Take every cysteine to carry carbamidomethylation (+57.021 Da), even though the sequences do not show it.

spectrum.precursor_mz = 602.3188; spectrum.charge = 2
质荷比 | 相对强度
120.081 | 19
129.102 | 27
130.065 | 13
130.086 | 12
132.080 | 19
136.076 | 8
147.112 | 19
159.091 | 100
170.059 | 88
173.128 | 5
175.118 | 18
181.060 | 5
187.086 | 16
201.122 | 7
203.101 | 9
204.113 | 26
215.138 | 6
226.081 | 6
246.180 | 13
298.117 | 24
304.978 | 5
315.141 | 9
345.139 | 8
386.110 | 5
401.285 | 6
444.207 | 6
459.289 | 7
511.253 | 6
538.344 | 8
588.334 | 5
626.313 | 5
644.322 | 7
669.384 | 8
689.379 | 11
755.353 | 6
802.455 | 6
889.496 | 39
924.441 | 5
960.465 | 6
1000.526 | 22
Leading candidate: WQSLTENVVK
ID confidence: near certain
PTMs: none
Formula: C54H86N14O17
Calculated mass: 1202.6295 Da
Precursor mass error: -5.4 ppm
Matched intensity: 52%
Backbone bonds with an ion: 7 of 9
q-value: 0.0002
Protein match: Serine/threonine-protein kinase SMG1 (Smg1, Q8BKX6)
Precursor neutral mass: 1202.623 Da
Labelled peaks: 129.102 = y1-H2O | 130.086 = y1-NH3 | 147.112 = y1 | 159.091 = imm W | 173.128 = internal SL-CO | 201.122 = internal SL | 215.138 = internal LT | 246.180 = y2 | 298.117 = b2-NH3 | 315.141 = b2 | 345.139 = internal TEN | 444.207 = internal TENV | 459.289 = y4 | 588.334 = y5 | 689.379 = y6 | 802.455 = y7 | 889.496 = y8 | 1000.526 = y9-NH3

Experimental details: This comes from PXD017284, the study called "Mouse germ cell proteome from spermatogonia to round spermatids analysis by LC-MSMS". In terms of species, the sample is from Mus musculus. Sample details: material: male germ cells; fraction: fraction 3. Protease for the digest: trypsin. Note that the data were acquired on Q Exactive HF with HCD fragmentation.